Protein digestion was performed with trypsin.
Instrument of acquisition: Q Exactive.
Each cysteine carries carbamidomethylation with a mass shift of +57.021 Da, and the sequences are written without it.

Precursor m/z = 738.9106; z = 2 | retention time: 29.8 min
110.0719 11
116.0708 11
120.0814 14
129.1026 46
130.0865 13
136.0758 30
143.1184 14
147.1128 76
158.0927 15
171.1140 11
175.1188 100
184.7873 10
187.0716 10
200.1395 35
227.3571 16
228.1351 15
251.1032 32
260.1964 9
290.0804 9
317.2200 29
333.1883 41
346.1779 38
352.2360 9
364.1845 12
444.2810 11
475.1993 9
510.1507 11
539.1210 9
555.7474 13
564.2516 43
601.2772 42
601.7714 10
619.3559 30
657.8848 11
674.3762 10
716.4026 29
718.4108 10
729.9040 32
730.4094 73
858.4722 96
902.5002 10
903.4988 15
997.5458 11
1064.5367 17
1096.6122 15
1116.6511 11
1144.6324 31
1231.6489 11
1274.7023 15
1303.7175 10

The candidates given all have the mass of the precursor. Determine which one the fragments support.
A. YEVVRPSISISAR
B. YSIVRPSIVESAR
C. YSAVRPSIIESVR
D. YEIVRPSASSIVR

Candidate B.

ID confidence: very high, 99%
Peaks accounted for:
136.0758,imm(Y)
158.0927,y1-NH3
175.1188,y1
251.1032,b2
333.1883,y3
346.1779,b3-H2O
364.1845,b3
619.3559,b5
674.3762,y6
716.4026,b6
729.9040,precursor-H2O 2+
730.4094,precursor-NH3 2+
858.4722,y8
997.5458,y9-NH3
1096.6122,y10-NH3
1144.6324,b10
1231.6489,b11